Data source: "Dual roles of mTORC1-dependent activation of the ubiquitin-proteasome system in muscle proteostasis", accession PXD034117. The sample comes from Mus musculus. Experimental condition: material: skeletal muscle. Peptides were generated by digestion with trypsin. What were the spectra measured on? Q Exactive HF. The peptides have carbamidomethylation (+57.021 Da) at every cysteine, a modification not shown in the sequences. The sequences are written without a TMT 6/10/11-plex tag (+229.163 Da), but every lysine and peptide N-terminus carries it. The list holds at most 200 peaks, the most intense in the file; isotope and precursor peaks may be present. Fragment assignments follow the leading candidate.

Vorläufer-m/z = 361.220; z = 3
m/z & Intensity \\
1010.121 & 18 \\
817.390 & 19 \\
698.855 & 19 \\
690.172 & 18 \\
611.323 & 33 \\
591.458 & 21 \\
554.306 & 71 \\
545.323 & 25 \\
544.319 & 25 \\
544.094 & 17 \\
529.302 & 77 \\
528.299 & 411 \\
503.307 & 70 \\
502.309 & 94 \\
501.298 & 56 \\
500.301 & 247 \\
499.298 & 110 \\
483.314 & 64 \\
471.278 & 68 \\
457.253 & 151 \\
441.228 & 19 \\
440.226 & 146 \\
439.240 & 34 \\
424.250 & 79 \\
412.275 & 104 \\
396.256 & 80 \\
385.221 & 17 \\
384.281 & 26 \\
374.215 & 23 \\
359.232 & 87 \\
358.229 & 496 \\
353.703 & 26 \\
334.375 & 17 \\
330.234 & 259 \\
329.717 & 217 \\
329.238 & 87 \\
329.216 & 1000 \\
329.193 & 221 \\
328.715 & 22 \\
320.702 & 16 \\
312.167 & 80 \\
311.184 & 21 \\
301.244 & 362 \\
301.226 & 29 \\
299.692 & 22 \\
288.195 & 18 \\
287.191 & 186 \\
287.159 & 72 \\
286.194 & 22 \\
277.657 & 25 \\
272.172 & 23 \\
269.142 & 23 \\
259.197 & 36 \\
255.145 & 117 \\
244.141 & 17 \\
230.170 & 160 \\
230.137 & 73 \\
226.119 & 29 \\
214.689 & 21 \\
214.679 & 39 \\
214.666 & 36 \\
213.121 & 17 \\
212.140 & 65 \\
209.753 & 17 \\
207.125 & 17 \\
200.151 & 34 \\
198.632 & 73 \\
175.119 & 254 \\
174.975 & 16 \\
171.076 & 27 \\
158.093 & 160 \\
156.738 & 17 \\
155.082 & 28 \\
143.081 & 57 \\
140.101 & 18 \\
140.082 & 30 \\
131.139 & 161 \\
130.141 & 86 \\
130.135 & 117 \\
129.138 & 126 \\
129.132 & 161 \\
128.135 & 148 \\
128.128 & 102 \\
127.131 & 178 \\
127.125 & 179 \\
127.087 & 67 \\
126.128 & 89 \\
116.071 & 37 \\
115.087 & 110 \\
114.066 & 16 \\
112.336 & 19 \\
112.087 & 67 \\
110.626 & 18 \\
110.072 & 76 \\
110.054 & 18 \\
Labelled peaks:
- y1, 175.12
- y2, 272.17
- y3, 329.19
- y4, 457.25
- y5, 554.31
- y5++, 277.66
- y6, 611.32
- b1, 287.19
- y1-NH3, 158.09
- y2-NH3, 255.15
- y3-H2O, 311.18
- y3-NH3, 312.17
- y4-H2O, 439.24
- y4-NH3, 440.23
- y5-NH3++, 269.14
- a1, 259.20
- internal AGP, 226.12
- Imm-R-NH3, 112.09
- tag ion, 230.17
- reporter, 126.13
- reporter, 127.13
- reporter, 127.13
- reporter, 128.13
- reporter, 128.14
- reporter, 129.13
- reporter, 129.14
- reporter, 130.14
- reporter, 130.14
- reporter, 131.14
- b1 13C, 288.20
- y4-NH3 13C, 441.23
Rank 1: GIAGPQGPR (probable, 85%) / anything else (outside chance, 15%)
PTMs: only the fixed ones | Molecular formula: C44[13C]4H81N14[15N]O13 | Calculated monoisotopic mass: 1080.6243 Da | Bonds covered: 7 of 8 | Protein: Collagen alpha-1(II) chain (Col2a1, P28481) | Species: Mus musculus | Measured neutral mass: 1080.638 Da | Order not shown by the fragments: I2-A3